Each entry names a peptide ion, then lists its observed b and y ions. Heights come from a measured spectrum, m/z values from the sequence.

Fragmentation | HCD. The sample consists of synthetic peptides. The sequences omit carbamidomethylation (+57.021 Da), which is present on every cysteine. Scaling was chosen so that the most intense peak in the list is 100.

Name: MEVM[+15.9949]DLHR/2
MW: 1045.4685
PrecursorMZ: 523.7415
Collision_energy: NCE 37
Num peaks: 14
175.119 71 y1
261.090 100 b2
270.648 2 y4^2+
312.178 39 y2
344.166 17 y5^2+
360.159 10 b3
393.700 12 y6^2+
425.262 82 y3
458.221 1 y7^2+
540.289 61 y4
622.221 1 b5
687.324 44 y5
786.393 30 y6
915.435 14 y7

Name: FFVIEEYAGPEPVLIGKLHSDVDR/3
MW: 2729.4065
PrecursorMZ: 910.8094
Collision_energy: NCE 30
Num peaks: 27
175.119 24 y1
295.144 92 b2
389.214 11 y3
394.213 62 b3
504.241 4 y4
507.297 10 b4
513.770 4 y9^2+
591.273 11 y5
636.339 5 b5
724.915 47 y13^2+
728.332 19 y6
765.382 11 b6
837.962 35 y15^2+
841.416 16 y7
866.473 100 y16^2+
901.992 78 y17^2+
969.511 7 y8
983.523 53 y18^2+
1026.533 35 y9
1048.045 31 y19^2+
1112.566 42 y20^2+
1139.617 19 y10
1169.108 28 y21^2+
1218.642 10 y22^2+
1252.701 18 y11
1448.822 21 y13
1674.917 5 y15

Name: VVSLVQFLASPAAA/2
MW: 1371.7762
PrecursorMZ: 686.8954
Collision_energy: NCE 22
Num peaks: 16
161.092 41 y2
199.144 15 b2
286.176 6 b3
329.182 100 y4
399.260 24 b4
416.214 49 y5
487.251 27 y6
498.329 28 b5
600.335 51 y7
626.387 16 b6
747.404 19 y8
773.456 40 b7
886.540 14 b8
957.577 31 b9
1044.609 36 b10
1212.699 10 b12

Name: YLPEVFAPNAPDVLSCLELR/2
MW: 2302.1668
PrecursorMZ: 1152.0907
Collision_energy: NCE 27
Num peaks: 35
175.119 3 y1
277.155 4 b2
288.203 4 y2
374.207 1 b3
417.246 2 y3
503.250 6 b4
530.330 1 y4
601.316 1 y10^2+
602.318 13 b5
636.834 1 y11^2+
690.360 2 y5
742.382 10 y13^2+
749.387 13 b6
777.392 7 y6
777.901 6 y14^2+
820.424 25 b7
851.435 1 y15^2+
890.476 4 y7
900.969 1 y16^2+
917.477 1 b8
989.545 4 y8
1014.017 46 y18^2+
1031.520 1 b9
1070.559 1 y19^2+
1102.557 4 b10
1104.572 2 y9
1201.625 26 y10
1272.662 5 y11
1386.705 3 y12
1483.757 100 y13
1526.789 1 b14
1554.794 22 y14
1701.863 20 y15
1800.931 3 y16
1929.974 1 y17

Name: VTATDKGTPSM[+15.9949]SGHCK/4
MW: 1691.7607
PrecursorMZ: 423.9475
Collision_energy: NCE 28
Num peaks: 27
147.113 4 y1
201.123 31 b2
251.116 2 y4^2+
294.632 5 y5^2+
307.143 22 y2
368.149 11 y6^2+
387.703 2 b8^2+
402.518 2 y11^3+
411.665 4 y7^2+
440.861 3 y12^3+
444.202 10 y3
460.192 58 y8^2+
474.543 25 y13^3+
498.222 100 y14^3+
501.224 15 y4
510.716 5 y9^2+
531.905 77 y15^3+
539.226 9 y10^2+
588.256 43 y5
603.274 15 y11^2+
660.787 26 y12^2+
711.311 81 y13^2+
735.291 13 y6
746.830 17 y14^2+
822.323 10 y7
919.376 15 y8
1077.445 6 y10